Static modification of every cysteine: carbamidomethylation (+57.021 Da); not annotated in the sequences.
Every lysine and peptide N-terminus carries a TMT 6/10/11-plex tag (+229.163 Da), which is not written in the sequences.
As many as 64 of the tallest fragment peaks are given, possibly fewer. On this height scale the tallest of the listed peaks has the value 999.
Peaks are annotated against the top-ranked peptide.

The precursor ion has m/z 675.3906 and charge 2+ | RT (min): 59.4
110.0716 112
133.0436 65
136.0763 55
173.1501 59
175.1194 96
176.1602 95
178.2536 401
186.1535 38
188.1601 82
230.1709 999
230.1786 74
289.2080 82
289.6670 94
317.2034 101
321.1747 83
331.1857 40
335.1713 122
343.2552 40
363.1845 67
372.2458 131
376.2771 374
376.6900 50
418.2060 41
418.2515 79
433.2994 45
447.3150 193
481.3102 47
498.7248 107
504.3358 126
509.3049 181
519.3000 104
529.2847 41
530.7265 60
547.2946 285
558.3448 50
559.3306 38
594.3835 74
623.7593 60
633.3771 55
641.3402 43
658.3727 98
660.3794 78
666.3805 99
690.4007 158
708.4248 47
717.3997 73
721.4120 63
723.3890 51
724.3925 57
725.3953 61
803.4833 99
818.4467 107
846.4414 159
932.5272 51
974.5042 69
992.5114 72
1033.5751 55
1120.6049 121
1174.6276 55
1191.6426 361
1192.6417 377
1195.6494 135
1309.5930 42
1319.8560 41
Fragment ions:
y1: 376.2771
y2: 504.3358
y3: 633.3771
y4: 690.4007
y5: 803.4833
y6: 932.5272
y7: 1033.5751
b1: 317.2034
b2: 418.2515
b3: 547.2946
b4: 660.3794
b5: 717.3997
b6: 846.4414
b7: 974.5042
b3-H2O: 529.2847
a1: 289.2080
a3: 519.3000
a6: 818.4467
precursor-H2O(2+): 666.3805
intact tag: 230.1709
Putative peptide: STELGEQK (99%)
Chemical formula: C52[13C]8H102N12[15N]2O20
Precursor error: +4.6 ppm
Matched intensity: 43%
Bond coverage: 7 of 7
Taxon: Desulfitobacterium hafniense

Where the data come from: Taxonomy: Desulfitobacterium hafniense DCB-2. Conditions of this sample: strain: DCB-2; material: cells; extract: OFF-Gel peptide fraction; fraction: 02. Proteolytic enzyme: trypsin. Instrument used: Orbitrap Fusion Lumos. Fragmentation used: HCD.